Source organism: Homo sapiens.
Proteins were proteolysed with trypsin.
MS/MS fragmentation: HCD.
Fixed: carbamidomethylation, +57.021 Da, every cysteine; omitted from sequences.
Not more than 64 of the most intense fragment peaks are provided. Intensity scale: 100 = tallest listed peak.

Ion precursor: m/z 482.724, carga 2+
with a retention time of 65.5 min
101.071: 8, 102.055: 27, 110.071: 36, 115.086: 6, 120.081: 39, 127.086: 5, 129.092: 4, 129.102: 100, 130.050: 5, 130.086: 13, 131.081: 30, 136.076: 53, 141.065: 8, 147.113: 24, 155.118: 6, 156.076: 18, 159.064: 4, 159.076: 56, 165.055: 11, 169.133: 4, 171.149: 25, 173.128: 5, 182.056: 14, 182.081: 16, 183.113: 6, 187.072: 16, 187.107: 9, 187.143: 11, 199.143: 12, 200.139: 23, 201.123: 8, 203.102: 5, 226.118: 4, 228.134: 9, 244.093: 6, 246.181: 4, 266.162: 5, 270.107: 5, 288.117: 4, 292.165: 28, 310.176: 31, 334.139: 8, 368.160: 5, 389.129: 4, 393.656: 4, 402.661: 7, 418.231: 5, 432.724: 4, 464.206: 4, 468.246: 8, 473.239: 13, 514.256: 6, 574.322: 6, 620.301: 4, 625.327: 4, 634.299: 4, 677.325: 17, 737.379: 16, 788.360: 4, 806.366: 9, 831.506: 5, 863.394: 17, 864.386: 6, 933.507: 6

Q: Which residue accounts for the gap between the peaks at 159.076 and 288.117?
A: Measured gap 129.041 versus residue mass 129.043: a match to glutamate (E).

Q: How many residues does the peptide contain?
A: Peptide length = 8 residues.

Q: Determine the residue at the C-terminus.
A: That is tyrosine (Y).

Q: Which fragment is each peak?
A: 102.055 is imm(E); 120.081 is imm(F); 131.081 is a2; 136.076 is imm(Y); 141.065 is b2-H2O; 159.076 is b2; 182.081 is y1; 244.093 is internal-GEG; 270.107 is b3-H2O; 288.117 is b3; 292.165 is y2-H2O; 310.176 is y2; 334.139 is internal-EGF; 368.160 is internal-GFY; 473.239 is y3; 620.301 is y4; 677.325 is y5; 788.360 is y6-H2O; 806.366 is y6; 863.394 is y7

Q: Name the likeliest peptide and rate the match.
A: TGEGFYKY
Probability correct: 0.99